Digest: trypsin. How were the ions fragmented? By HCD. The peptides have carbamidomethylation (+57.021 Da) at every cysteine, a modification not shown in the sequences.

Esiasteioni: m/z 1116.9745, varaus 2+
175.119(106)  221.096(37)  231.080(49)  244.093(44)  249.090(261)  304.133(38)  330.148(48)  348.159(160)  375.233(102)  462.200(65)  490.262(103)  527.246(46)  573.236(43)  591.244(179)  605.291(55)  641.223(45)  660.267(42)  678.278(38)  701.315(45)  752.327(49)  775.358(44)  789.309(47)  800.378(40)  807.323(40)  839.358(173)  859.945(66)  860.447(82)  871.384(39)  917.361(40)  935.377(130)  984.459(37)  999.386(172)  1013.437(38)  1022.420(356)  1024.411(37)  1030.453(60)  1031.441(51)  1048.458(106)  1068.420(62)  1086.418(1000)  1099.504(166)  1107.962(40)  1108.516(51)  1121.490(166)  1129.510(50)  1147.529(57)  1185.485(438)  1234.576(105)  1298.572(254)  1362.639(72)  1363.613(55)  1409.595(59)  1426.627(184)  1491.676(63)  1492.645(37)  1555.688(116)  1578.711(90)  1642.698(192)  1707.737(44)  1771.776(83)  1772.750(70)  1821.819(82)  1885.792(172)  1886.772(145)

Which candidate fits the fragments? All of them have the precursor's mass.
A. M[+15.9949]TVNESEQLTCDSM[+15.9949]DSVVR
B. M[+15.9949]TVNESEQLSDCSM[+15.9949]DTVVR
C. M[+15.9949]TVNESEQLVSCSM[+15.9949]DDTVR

Candidate C: M[+15.9949]TVNESEQLVSCSM[+15.9949]DDTVR.

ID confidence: very high, 99%
Ion assignments:
175.12 y_1
221.10 a_2
231.08 b_2-H2O
244.09 internal NE
249.09 b_2
330.15 b_3-H2O
348.16 b_3
375.23 y_3
462.20 b_4
490.26 y_4
527.25 b_5-CH4SO
573.24 b_5-H2O
591.24 b_5
605.29 y_5
660.27 b_6-H2O
678.28 b_6
752.33 y_6
775.36 y_7-CH4SO
789.31 b_7-H2O
807.32 b_7
839.36 y_7
871.38 b_8-CH4SO
917.36 b_8-H2O
935.38 b_8
984.46 b_9-CH4SO
999.39 y_8
1022.42 y_9-CH4SO
1030.45 b_9-H2O
1031.44 b_9-NH3
1048.46 b_9
1068.42 y_9-H2O
1086.42 y_9
1107.96 precursor-H2O++
1121.49 y_10-CH4SO
1129.51 b_10-H2O
1147.53 b_10
1185.49 y_10
1234.58 b_11
1298.57 y_11
1362.64 y_12-CH4SO
1409.60 y_12-NH3
1426.63 y_12
1491.68 y_13-CH4SO
1555.69 y_13
1578.71 y_14-CH4SO
1642.70 y_14
1707.74 y_15-CH4SO
1885.79 y_16